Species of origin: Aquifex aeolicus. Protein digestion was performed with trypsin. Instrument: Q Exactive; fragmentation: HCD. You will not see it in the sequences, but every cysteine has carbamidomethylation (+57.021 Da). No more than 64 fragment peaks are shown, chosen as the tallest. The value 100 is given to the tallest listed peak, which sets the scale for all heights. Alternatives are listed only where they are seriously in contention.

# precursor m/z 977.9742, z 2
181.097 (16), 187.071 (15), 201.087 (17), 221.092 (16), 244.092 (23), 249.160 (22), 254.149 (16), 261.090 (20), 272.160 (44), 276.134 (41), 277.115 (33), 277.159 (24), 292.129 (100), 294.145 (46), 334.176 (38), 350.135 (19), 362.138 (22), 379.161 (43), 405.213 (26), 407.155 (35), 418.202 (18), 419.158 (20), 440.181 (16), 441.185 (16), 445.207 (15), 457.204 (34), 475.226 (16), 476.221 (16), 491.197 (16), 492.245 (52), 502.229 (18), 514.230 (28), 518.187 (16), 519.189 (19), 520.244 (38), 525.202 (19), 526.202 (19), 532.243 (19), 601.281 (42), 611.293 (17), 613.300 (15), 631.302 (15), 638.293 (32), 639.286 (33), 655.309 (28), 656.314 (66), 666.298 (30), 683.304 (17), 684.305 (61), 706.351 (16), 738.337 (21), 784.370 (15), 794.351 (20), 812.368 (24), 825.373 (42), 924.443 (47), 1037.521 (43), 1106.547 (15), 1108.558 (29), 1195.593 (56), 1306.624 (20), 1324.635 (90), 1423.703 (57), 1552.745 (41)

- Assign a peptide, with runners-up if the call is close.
  IGTMEVESALVSHPDVAEA
Conf.: near certain

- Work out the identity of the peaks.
  y6 (601.281), y7 (738.337), y8 (825.373), y9 (924.443), y10 (1037.521), y11 (1108.558), y12 (1195.593), y13 (1324.635), y14 (1423.703), y15 (1552.745), b3 (272.160), b5 (532.243), y2-H2O (201.087), y13-H2O (1306.624), b3-H2O (254.149), b5-H2O (514.230), b6-H2O (613.300), TME internal (362.138), GTME internal (419.158)

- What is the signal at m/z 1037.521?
  m/z 1037.521 is labelled y10, which refers to the last 10 residues (LVSHPDVAEA), charge 1+.

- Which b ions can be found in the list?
  b3 and b5.

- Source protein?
  Acetyl-coenzyme A synthetase c-terminal (acs', O67871), residues 31 to 49.

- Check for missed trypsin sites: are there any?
  No site was missed.